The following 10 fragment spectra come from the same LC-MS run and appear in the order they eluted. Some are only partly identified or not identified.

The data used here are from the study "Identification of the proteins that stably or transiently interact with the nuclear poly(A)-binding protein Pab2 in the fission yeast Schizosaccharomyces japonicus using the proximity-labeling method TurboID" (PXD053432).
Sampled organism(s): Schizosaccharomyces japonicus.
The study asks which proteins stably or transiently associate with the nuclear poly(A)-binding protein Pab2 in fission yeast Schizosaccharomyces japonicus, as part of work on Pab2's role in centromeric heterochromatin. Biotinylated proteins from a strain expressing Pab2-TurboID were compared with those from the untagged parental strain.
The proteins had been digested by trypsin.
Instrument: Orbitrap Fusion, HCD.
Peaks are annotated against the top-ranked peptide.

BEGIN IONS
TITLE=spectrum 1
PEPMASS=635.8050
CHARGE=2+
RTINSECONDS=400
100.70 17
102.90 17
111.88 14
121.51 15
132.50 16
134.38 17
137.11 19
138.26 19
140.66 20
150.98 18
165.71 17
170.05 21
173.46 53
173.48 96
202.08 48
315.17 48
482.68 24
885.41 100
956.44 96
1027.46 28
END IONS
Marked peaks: no assignments
Top candidate: no confident match

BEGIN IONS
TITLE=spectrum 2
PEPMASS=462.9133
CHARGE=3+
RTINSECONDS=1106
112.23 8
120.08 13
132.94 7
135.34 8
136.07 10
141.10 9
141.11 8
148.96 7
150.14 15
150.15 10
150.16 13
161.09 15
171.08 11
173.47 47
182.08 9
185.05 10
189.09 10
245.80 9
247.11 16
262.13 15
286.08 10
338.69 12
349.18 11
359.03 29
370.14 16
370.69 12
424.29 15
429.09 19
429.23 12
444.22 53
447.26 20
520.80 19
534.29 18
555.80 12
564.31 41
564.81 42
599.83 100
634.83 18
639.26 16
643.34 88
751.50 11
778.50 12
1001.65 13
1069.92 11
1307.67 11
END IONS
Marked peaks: 447.26 (y7(2+)), 520.80 (y8(2+)), 564.31 (y9(2+)), 599.83 (y10(2+)), 643.34 (y11(2+)), 429.23 (y11(3+)), 189.09 (b2), 634.83 (y11-17(2+)), 171.08 (b2-18), 161.09 (a2), 120.08 (imm. F), 564.81 (y9(2+) isotope)
Top candidate: TSASFHRPNTLR [fairly confident]
Modified residues: none; Theoretical neutral mass: 1385.7164 Da; Intensity explained: 45%; Backbone bonds with an ion: 5 of 11

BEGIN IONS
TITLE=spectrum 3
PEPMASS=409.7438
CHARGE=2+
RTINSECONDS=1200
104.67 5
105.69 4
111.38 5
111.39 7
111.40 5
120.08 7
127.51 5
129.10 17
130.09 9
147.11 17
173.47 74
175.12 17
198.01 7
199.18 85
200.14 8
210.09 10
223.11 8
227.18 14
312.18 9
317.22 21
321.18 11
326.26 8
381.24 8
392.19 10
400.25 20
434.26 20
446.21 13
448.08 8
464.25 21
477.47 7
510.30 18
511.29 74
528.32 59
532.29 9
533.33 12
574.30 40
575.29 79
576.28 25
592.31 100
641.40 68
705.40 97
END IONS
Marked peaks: 147.11 (y1), 317.22 (y3), 464.25 (y4), 592.31 (y5), 705.40 (y6), 227.18 (b2), 129.10 (y1-18), 130.09 (y1-17), 400.25 (y4-64), 528.32 (y5-64), 575.29 (y5-17), 641.40 (y6-64), 199.18 (a2), 446.21 (int. LQM(+15.99)G)
Top candidate: LLQM(+15.99)GIK [fairly confident]
Modified residues: oxidation on M4; Theoretical neutral mass: 817.4732 Da; Intensity explained: 60%; Backbone bonds with an ion: 5 of 6

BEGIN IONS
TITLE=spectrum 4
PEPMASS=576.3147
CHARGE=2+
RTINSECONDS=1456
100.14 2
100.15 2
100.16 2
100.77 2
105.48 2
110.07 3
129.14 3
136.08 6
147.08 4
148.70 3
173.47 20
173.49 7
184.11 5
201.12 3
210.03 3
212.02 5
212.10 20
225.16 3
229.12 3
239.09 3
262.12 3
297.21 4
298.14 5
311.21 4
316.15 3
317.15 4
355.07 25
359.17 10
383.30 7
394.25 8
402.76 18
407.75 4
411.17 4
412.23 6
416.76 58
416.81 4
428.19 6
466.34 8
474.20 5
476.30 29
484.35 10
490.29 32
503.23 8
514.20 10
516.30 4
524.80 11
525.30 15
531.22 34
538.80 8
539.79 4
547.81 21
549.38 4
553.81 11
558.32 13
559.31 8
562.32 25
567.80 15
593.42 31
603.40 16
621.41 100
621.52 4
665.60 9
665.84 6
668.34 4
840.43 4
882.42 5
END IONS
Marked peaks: no assignments
Top candidate: none found

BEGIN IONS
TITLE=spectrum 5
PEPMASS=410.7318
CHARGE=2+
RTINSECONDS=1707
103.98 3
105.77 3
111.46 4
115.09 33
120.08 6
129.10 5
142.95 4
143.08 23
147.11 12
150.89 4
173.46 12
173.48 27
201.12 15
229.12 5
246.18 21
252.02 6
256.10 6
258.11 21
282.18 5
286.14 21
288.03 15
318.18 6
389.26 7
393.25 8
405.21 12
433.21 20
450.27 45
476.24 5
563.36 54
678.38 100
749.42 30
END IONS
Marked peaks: no assignments
Top candidate: no confident match

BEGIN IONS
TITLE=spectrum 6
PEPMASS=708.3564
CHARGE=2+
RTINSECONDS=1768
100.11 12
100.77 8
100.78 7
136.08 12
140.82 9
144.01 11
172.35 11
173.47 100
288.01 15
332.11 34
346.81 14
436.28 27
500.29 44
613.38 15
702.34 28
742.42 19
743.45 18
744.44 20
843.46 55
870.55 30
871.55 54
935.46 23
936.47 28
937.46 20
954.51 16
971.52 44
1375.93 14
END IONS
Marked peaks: 500.29 (y4), 613.38 (y5), 742.42 (y6), 843.46 (y7), 971.52 (y8), 332.11 (b3), 954.51 (y8-17)
Top candidate: DDTLQTELPQQK [confident]
Modified residues: none; Theoretical neutral mass: 1414.6940 Da; Intensity explained: 33%; Backbone bonds with an ion: 6 of 11

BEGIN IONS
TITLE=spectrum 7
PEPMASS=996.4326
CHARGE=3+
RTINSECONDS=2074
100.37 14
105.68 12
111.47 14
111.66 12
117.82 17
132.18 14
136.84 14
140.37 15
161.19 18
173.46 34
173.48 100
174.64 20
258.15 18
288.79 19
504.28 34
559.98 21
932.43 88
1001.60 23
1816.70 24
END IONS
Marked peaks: no assignments
Top candidate: no peptide assigned

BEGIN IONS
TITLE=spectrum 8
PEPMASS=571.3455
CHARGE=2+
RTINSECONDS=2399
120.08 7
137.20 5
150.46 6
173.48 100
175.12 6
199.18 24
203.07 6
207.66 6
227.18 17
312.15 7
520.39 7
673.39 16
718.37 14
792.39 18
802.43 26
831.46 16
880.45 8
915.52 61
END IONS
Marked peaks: 673.39 (y6), 802.43 (y7), 915.52 (y8), 227.18 (b2), 199.18 (a2)
Top candidate: IIIEAVNIEK [fairly confident]
Modified residues: none; Theoretical neutral mass: 1140.6754 Da; Intensity explained: 41%; Backbone bonds with an ion: 3 of 9

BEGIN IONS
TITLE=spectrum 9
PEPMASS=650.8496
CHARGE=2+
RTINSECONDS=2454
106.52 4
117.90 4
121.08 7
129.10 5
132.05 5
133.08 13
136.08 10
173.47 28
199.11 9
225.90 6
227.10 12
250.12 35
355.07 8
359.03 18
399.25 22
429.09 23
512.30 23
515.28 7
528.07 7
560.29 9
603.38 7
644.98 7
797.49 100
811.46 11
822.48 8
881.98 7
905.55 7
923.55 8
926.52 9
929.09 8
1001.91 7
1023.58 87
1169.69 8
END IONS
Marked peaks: 797.49 (y7), 399.25 (y7(2+)), 926.52 (y8), 1023.58 (y9), 512.30 (y9(2+)), 250.12 (a2), 199.11 (int. PE-28), 227.10 (int. PE), 136.08 (imm. Y)
Top candidate: NYPEPGLIIER [leaning]

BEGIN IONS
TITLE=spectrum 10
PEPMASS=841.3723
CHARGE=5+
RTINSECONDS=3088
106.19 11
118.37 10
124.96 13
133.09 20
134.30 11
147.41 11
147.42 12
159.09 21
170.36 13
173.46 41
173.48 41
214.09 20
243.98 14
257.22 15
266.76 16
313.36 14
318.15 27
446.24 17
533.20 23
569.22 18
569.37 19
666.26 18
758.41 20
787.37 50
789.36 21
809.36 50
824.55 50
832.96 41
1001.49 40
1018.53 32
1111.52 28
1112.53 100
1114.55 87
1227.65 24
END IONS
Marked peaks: no assignments
Top candidate: no confident match